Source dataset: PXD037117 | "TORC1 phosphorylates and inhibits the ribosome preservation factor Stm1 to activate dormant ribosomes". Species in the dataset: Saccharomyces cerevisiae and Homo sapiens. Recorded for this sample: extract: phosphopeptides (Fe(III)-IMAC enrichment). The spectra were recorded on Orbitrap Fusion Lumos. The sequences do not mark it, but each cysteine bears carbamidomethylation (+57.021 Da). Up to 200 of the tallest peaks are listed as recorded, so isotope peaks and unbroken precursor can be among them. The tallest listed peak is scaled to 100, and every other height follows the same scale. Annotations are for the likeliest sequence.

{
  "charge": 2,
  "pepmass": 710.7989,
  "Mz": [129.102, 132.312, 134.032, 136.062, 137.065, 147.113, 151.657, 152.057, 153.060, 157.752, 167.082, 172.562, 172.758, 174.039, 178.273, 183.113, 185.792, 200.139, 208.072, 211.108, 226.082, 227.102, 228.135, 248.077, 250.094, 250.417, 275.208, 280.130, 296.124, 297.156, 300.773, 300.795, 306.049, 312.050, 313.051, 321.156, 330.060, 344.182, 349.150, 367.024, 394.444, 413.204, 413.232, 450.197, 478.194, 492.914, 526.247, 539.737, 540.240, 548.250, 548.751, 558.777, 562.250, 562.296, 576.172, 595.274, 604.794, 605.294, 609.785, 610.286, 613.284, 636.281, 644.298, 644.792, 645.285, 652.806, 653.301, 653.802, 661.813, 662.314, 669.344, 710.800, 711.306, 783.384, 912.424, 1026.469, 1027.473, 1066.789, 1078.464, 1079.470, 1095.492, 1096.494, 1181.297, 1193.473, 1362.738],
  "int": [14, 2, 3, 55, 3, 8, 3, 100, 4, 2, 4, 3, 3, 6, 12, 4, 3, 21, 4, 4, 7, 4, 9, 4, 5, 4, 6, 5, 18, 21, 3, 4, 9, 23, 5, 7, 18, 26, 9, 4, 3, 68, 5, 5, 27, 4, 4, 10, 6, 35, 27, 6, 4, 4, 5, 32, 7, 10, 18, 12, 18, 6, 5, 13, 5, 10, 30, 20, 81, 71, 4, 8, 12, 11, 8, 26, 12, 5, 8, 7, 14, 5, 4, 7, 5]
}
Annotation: [(147.113, "y1"), (275.208, "y2"), (669.344, "y5"), (783.384, "y6"), (912.424, "y7"), (1026.469, "y8"), (1193.473, "y9"), (228.135, "b2"), (129.102, "y1-H2O"), (1095.492, "y9-H3PO4"), (548.250, "y9-H3PO4++"), (604.794, "y10-H3PO4++"), (211.108, "b2-NH3"), (297.156, "b3-H3PO4"), (200.139, "a2"), (661.813, "p-H3PO4++"), (710.800, "p++"), (548.751, "y9-H3PO4++ M+1"), (662.314, "p-H3PO4++ M+1"), (711.306, "p++ M+1"), (1027.473, "y8 M+1"), (1096.494, "y9-H3PO4 M+1")]
Best match: NLS(+79.97)NENCSFKK - 99%
Molecular formula: C55H90N17O23PS; Explained intensity: 36%; Backbone bonds with an ion: 7 of 10; Neutral mass: 1419.583 Da